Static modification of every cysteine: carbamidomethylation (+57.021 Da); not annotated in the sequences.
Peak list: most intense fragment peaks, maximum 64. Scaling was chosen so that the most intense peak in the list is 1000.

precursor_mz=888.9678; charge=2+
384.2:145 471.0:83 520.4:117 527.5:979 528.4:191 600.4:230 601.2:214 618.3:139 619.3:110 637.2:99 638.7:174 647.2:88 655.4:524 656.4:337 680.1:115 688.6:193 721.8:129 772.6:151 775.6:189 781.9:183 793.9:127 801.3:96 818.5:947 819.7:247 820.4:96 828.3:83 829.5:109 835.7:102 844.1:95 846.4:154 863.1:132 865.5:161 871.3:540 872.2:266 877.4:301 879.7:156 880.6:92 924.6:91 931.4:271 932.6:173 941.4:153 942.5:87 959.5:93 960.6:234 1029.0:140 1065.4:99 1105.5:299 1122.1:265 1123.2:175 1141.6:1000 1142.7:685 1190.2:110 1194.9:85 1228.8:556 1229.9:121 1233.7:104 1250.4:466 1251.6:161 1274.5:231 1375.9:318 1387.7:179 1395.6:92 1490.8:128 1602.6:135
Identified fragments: 384.2 [b4-18]; 527.5 [y5]; 528.4 [y5 M+1]; 618.3 [b6-18]; 655.4 [y6]; 688.6 [y12(2+)]; 818.5 [y7]; 828.3 [b8-18]; 829.5 [b8-17 or y15-18(2+)]; 846.4 [b8]; 931.4 [y8]; 932.6 [y8 M+1]; 941.4 [b9-18]; 959.5 [b9]; 1105.5 [b10-17]; 1141.6 [y10]; 1142.7 [y10 M+1]; 1228.8 [y11]; 1229.9 [y11 M+1]; 1233.7 [b11-17]; 1250.4 [b11]; 1251.6 [b11 M+1]; 1375.9 [y12]
Best candidate: TNGEFSPILYQPAALR (firm, 99%)
Molecular formula: C81H125N21O24; Cleavages seen: 7 of 15; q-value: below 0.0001

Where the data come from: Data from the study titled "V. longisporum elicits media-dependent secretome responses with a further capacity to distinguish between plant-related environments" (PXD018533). The sample is from Verticillium longisporum. Sample details: strain: Vl43; material: culture supernatant (exoproteome); medium: simulated xylem medium; time: 4 days in test medium after 4 days pre-culture. Proteins were digested with trypsin. Instrument: LTQ Orbitrap Velos (fragmentation by CID). Low-resolution MS/MS; allow 0.5 m/z on fragment masses.